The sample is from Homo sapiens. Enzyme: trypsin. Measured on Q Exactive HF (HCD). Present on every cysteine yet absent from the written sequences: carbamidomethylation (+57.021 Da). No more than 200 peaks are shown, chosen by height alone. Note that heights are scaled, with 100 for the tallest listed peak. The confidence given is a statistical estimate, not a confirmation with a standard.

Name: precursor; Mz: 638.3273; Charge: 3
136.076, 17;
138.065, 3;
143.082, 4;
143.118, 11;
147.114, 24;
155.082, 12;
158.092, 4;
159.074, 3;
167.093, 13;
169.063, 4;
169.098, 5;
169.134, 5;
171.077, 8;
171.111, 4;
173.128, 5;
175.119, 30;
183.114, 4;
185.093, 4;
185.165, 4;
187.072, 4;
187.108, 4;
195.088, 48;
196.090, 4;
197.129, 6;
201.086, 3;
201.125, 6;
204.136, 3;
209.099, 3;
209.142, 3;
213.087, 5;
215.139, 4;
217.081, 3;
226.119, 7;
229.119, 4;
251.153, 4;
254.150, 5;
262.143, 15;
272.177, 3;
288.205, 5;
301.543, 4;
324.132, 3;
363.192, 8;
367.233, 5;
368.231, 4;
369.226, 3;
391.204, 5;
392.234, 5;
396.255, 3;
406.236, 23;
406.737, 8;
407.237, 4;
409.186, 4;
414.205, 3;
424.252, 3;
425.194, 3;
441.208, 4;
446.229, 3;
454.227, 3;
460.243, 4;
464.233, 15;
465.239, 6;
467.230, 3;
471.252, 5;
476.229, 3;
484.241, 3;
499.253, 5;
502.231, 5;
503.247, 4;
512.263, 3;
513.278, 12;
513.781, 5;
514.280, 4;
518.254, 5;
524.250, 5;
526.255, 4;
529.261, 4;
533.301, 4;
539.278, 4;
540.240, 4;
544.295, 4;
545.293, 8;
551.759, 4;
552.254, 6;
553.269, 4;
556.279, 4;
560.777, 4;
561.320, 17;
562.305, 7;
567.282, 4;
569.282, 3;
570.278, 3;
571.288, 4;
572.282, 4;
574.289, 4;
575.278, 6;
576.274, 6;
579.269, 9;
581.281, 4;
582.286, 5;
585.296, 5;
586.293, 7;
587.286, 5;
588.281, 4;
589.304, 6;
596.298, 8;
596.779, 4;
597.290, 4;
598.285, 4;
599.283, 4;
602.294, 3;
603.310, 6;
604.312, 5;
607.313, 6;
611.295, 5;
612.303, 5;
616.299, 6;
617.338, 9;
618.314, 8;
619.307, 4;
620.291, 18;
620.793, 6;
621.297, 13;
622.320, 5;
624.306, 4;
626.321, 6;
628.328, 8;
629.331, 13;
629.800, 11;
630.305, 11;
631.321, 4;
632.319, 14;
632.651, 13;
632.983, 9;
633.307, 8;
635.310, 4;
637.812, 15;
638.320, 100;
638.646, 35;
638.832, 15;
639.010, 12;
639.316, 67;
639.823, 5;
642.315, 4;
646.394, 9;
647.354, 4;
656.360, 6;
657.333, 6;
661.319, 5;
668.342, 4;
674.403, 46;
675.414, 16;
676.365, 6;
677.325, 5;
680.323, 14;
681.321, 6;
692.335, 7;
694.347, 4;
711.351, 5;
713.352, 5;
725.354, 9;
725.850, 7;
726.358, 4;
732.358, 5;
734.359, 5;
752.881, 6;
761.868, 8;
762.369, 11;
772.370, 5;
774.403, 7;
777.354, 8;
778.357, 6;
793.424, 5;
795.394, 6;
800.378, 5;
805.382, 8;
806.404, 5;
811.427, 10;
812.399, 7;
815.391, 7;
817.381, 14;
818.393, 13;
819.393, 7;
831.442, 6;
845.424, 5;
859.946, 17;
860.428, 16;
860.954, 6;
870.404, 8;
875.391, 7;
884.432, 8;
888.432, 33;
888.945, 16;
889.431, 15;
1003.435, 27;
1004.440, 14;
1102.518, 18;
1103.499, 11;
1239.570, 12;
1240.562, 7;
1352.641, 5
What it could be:
#1 HGPVGLLHVDAHTDTTDK [99%]
Precursor mass error: +8.5 ppm; Explained intensity: 37%; Bond coverage: 16 of 17; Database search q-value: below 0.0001; Protein: Guanidino acid hydrolase, mitochondrial (AGMAT, Q9BSE5); Position in protein: 176-193; Order not fixed by the main ion series: G5-L6
Peak identities:
y1: 147.114
internal GP: 155.082
a2: 167.093
internal PV-CO: 169.134
internal DA: 187.072
b2: 195.088
b2 M+1: 196.090
internal PV: 197.129
internal LH: 251.153
internal GPV: 254.150
y2: 262.143
internal DAH: 324.132
y3: 363.192
b4: 391.204
b8^2: 406.236
b8^2 M+1: 406.737
b8^2 M+2: 407.237
y7^2: 409.186
y4-H2O: 446.229
y4: 464.233
y4 M+1: 465.239
y9^2: 502.231
b10^2: 513.278
b10^2 M+1: 513.781
b10^2 M+2: 514.280
y10^2: 551.759
b6: 561.320
y5: 579.269
y11-H2O^2: 611.295
b12^2: 617.338
y11^2: 620.291
y11^2 M+1: 620.793
parent-H2O^3: 632.319
parent-H2O^3 M+1: 632.651
parent-H2O^3 M+2: 632.983
b7: 674.403
y6: 680.323
y6 M+1: 681.321
b14^2: 725.354
b14^2 M+1: 725.850
b14^2 M+2: 726.358
y14-H2O^2: 752.881
y14^2: 761.868
y14^2 M+1: 762.369
y15^2: 811.427
y7: 817.381
y16^2: 859.946
y8-H2O: 870.404
y17^2: 888.432
y9: 1003.435
y9 M+1: 1004.440
y10: 1102.518
y11: 1239.570
y11 M+1: 1240.562
y12: 1352.641